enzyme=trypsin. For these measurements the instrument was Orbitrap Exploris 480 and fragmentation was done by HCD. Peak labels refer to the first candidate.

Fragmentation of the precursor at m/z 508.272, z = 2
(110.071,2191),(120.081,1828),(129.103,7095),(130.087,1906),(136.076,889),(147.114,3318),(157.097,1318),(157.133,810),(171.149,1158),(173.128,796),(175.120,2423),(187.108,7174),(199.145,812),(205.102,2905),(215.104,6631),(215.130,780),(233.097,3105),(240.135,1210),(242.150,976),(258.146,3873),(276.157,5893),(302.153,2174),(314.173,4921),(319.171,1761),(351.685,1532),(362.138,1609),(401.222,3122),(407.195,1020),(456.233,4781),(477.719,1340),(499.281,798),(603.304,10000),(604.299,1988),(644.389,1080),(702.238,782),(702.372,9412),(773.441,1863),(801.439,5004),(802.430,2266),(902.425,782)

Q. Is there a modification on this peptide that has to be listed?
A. None to report.

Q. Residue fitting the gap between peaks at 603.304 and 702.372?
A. Spacing 99.068 -> valine (V), residue mass 99.068.

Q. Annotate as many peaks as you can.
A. 175.120 y1 +R; 319.171 y3 +SG; 456.233 y4 +H; 603.304 y5 +F; 302.153 y5^2; 702.372 y6 +V; 351.685 y6^2; 801.439 y7 +V; 401.222 y7^2; 215.104 b2 +DV; 314.173 b3 +V; 187.108 a2; 171.149 internal VV-28; 199.145 internal VV; 110.071 Imm-H; 120.081 Imm-F

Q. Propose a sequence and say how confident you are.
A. DVVVFHSGR (almost certain)

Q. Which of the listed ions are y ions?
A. y1, y3, y4, y5, y6 and y7.

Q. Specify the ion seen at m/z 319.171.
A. m/z 319.171 corresponds to y3, i.e. the last 3 residues (SGR), charge 1+.